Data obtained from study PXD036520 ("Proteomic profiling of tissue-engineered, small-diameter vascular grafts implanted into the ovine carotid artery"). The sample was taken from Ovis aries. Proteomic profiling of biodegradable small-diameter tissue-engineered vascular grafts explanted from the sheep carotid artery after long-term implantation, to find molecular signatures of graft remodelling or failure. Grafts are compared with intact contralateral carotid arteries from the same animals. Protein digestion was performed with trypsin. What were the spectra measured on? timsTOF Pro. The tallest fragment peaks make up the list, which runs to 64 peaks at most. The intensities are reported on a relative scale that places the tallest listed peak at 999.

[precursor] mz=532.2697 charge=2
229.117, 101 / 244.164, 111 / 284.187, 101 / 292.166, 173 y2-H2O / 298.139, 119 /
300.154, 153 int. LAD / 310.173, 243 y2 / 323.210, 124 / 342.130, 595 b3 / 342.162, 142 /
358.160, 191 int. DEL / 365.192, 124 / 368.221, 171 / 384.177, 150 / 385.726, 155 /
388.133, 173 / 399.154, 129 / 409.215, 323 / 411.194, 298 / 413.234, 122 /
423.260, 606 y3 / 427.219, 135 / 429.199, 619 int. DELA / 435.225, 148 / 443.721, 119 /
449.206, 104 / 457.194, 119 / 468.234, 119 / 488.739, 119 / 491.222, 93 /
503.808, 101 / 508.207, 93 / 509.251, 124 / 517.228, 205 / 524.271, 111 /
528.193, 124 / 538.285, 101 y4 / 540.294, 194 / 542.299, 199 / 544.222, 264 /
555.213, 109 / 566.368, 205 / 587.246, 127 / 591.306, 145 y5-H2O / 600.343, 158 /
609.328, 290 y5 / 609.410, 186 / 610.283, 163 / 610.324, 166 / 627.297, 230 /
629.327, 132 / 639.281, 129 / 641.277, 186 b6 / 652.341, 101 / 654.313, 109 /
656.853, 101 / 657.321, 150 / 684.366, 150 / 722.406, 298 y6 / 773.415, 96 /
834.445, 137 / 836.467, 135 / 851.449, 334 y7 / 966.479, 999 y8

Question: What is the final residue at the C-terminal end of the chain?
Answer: That is lysine (K).

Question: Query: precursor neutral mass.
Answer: The expression (m/z − 1.00728) × 2 evaluates to 1062.525 Da.

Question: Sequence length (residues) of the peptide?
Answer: The peptide has 9 residues.

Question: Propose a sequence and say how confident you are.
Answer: PDELADLYK (firm)

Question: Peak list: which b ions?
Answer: b3 and b6.

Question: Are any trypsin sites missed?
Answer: Count: 0.

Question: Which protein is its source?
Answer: phosphopyruvate hydratase (JEQ12_003735, A0A836A8M8), residues 290 to 298; number of other genes with the same peptide: 1.

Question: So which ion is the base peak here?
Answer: What appears at m/z 966.479 is y8, namely the last 8 residues (DELADLYK), charge 1+.